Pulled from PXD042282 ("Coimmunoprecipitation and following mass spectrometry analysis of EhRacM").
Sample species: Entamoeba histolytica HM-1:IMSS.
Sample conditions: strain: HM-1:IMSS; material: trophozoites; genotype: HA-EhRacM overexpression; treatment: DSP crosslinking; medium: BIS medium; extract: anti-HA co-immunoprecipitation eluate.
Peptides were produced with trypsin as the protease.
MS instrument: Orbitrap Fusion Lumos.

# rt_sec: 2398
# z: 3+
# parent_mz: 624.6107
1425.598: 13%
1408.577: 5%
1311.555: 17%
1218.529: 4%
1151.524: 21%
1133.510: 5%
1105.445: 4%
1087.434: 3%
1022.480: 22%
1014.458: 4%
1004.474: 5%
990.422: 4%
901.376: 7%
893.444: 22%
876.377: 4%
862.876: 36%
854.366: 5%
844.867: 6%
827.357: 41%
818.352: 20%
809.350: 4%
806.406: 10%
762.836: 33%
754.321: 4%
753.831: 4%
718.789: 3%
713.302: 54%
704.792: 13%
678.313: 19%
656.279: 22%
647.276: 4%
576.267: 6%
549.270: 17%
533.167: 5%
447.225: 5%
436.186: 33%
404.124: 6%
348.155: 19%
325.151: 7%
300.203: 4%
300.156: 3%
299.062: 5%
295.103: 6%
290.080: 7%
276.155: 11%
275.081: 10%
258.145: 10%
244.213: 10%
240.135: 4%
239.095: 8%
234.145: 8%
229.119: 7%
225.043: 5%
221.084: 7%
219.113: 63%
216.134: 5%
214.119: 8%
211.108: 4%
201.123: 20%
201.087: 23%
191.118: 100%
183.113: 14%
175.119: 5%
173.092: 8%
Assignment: FAEVNC[Carbamidomethyl]EESKEIC[Carbamidomethyl]EK
Confidence: 99%
Molecular formula: C77H122N20O30S2; Monoisotopic mass: 1870.8077 Da; Precursor mass error: +1.4 ppm; Backbone bonds with an ion: 13 of 14; Protein match: protein disulfide-isomerase (EHI_110350, C4LU87); Location: 80-94; Observed mass: 1870.810 Da
Annotated peaks: [(173.09, "AE-28 internal"), (191.12, "a2"), (201.09, "AE internal"), (201.12, "EV-28 internal"), (211.11, "EV-18 internal"), (214.12, "VN internal"), (216.13, "SK internal"), (219.11, "b2"), (229.12, "EV internal"), (258.15, "y2-18"), (275.08, "NC[Carbamidomethyl] internal"), (276.16, "y2"), (290.08, "C[Carbamidomethyl]E internal"), (300.16, "AEV internal"), (348.16, "b3"), (404.12, "NC[Carbamidomethyl]E internal"), (436.19, "y3"), (447.23, "b4"), (533.17, "NC[Carbamidomethyl]EE internal"), (549.27, "y4"), (576.27, "y9^2"), (647.28, "y10-18^2"), (656.28, "y10^2"), (678.31, "y5"), (704.79, "y11-17^2"), (713.30, "y11^2"), (753.83, "y12-18^2"), (754.32, "y12-17^2"), (762.84, "y12^2"), (806.41, "y6"), (818.35, "y13-18^2"), (827.36, "y13^2"), (862.88, "y14^2"), (893.44, "y7"), (1004.47, "y8-18"), (1022.48, "y8"), (1133.51, "y9-18"), (1151.52, "y9"), (1311.56, "y10"), (1408.58, "y11-17"), (1425.60, "y11")]